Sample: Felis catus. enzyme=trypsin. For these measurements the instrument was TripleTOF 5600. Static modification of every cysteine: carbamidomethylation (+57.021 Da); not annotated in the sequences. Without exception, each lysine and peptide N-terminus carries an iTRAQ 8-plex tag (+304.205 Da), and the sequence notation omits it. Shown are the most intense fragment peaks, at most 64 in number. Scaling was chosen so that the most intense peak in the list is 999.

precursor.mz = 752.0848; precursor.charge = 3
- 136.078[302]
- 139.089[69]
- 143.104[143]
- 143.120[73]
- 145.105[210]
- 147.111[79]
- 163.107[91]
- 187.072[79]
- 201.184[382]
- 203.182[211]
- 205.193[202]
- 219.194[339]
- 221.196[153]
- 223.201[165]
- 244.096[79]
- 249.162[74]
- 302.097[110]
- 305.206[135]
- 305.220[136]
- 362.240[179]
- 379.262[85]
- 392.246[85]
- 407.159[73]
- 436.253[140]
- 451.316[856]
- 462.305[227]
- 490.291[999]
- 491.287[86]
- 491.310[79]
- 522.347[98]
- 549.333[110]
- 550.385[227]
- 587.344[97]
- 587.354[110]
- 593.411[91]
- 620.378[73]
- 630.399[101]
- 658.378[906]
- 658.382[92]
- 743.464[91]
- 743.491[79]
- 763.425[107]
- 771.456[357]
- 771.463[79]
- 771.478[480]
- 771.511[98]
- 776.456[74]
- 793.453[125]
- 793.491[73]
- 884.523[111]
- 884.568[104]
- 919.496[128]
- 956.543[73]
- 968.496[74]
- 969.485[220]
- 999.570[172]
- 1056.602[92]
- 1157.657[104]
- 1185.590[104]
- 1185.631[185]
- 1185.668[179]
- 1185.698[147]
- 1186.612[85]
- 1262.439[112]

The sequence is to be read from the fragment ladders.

For the precursor at m/z 752.0848 in charge state 3+, the neutral mass is 2253.233 Da.

Start at 19.018 (water plus a proton) and follow the y series from the C-terminus:
y1 451.316: +432.298 = K(+304.21)
y2 550.385: +99.069 = V
y ion 956.543: +406.158 = residues not identified by this step
From the final y ion to the whole peptide (MH+): 1297.70 = residues not identified by this step

Stepping through the b ions from the N-terminus, beginning from a proton (1.007):
b1 362.240: +361.233 = G with the terminal +304.21
b2 490.291: +128.051 = Q
b3 587.344: +97.053 = P
b4 658.382: +71.038 = A
b5 771.463: +113.081 = L/I
b7 999.570: +228.107 = tentatively D + L/I, or E + V, or M + P, order unknown
b8 1056.602: +57.032 = G
b9 1185.631: +129.029 = E

The complement of y 956.543 lies 113.07 from b 1185.631: L/I

Putting the steps together: GQPAL[228.107]GEL[406.158]VK. This is not a full sequence. I and L are not distinguished.

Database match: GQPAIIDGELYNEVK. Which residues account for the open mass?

ID weighs 228.111, for the gap of 228.107.
YNE weighs 406.149, for the gap of 406.158.
The peptide's calculated mass is 2253.247 Da.

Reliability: secure, 99%
Annotation: 451.316 (y1), 550.385 (y2), 956.543 (y5), 362.240 (b1), 490.291 (b2), 587.344 (b3), 658.382 (b4), 771.463 (b5), 884.568 (b6), 999.570 (b7), 1056.602 (b8), 1185.631 (b9), 776.456 (y4-NH3), 462.305 (a2), 302.097 (internal DGE), 136.078 (Y immonium)